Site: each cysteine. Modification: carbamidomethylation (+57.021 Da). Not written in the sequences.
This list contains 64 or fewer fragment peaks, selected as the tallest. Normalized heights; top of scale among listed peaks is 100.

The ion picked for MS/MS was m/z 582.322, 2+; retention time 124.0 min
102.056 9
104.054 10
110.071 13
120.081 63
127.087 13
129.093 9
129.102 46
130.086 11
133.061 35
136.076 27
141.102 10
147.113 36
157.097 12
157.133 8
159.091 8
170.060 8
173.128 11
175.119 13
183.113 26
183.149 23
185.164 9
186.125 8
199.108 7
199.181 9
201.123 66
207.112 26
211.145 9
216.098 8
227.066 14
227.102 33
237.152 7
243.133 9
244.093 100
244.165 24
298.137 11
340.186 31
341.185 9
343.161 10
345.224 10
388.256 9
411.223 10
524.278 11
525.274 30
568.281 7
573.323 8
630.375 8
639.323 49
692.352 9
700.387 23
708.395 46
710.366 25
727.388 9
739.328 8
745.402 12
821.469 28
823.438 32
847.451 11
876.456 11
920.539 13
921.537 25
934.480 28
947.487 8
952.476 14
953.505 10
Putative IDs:
- DQVIALTFEK | 0.95
Modified residues: none; Chemical formula: C53H86N12O17; Observed mass: 1162.629 Da; Order not fixed by the main ion series: D1-Q2, A5-L6, T7-E9
Explained peaks: imm(E) 102.056, imm(F) 120.081, y1-H2O 129.102, y1-NH3 130.086, y1 147.113, a2 216.098, b2-NH3 227.066, b2 244.093, b3 343.161, y4 524.278, precursor-H2O^2+ 573.323, y6 708.395, y7 821.469, y8 920.539

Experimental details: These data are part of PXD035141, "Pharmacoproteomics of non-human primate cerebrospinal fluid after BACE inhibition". Species sampled: Macaca mulatta. Recorded for this sample: material: cerebrospinal fluid. Protease: trypsin. Note that the data were acquired on Q Exactive with HCD fragmentation.